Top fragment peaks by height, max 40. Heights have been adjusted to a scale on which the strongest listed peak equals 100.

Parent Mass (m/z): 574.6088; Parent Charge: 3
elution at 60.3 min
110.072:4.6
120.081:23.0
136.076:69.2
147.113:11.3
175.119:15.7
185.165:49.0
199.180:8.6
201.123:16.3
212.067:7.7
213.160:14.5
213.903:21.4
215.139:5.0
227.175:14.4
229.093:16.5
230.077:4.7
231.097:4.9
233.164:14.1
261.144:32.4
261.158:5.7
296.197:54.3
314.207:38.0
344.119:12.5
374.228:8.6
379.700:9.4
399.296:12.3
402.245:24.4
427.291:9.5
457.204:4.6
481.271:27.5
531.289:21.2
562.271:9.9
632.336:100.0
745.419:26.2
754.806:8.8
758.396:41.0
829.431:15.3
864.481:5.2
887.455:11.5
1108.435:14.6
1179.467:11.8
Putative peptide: NNDLQDNYLTELNR
Conf.: 0.99
Competing matches: none
PTMs: none
Share of listed intensity explained: 37%
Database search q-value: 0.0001
Observed mass: 1720.805 Da
Residues the ladder does not order: Q5-Y8, L12-N13
Labelled peaks: y1 175.119, y3 402.245, y4 531.289, y5 632.336, y6 745.419, b2 229.093, b3 344.119, b4 457.204, b2-NH3 212.067, immonium Y 136.076

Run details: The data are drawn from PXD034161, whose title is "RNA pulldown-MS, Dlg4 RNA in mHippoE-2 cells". Species: Mus musculus. Conditions of this sample: strain: mHippoE-2; material: hippocampal cell line lysate; extract: RNA pulldown, streptavidin-agarose, biotin elution. Protease for the digest: trypsin. Note that the instrument was Q Exactive HF.